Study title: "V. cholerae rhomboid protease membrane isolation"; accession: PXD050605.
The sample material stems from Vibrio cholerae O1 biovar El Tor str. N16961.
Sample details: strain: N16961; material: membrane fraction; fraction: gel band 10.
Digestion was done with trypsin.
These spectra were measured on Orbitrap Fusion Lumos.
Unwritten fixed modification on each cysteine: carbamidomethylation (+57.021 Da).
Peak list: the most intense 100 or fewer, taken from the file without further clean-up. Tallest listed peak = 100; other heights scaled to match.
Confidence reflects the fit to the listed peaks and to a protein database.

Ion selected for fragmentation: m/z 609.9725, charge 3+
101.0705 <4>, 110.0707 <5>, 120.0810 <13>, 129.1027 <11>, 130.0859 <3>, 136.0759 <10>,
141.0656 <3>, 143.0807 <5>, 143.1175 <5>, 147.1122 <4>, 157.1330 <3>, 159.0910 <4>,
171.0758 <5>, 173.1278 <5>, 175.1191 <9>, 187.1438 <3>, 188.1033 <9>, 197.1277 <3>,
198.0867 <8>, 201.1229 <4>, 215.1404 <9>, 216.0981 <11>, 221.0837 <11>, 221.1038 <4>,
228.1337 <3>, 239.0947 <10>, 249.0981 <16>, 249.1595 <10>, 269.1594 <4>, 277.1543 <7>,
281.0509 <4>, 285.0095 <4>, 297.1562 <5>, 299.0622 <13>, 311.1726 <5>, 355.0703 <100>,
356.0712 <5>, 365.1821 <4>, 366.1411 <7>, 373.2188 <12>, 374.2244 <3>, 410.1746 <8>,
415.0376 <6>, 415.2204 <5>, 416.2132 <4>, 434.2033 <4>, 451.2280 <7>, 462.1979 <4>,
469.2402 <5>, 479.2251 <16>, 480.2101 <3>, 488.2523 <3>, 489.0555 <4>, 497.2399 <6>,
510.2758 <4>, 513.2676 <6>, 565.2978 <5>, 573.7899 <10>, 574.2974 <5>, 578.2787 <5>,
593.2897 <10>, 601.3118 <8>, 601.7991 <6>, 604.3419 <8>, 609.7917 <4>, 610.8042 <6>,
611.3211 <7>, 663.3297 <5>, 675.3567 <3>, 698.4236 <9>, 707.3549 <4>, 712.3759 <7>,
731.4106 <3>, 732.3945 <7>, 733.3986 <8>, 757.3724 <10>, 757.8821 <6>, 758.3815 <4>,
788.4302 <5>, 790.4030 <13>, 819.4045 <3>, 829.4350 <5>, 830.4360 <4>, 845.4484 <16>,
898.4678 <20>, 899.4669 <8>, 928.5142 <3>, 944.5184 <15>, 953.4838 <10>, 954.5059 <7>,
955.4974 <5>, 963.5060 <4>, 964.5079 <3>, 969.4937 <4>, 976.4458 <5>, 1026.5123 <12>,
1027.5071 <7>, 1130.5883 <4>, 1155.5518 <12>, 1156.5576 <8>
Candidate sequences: {"NTVTSGIEGAWTTHPTR": "99%"}
Mods: none | Bond coverage: 11 of 16 | Precursor neutral mass: 1826.896 Da | Stretches of unproven order: N1-T2, G6-I7, A10-W11, P15-T16
Identified fragments:
175.1191,y1
373.2188,y3
510.2758,y4
712.3759,y6
969.4937,y8
1026.5123,y9
1155.5518,y10
578.2787,y10(2+)
663.3297,y12(2+)
757.3724,y14(2+)
216.0981,b2
416.2132,b4
198.0867,b2-H2O
297.1562,b3-H2O
188.1033,a2
110.0707,imm. H
159.0910,imm. W
374.2244,y3 isotope
1027.5071,y9 isotope
1156.5576,y10 isotope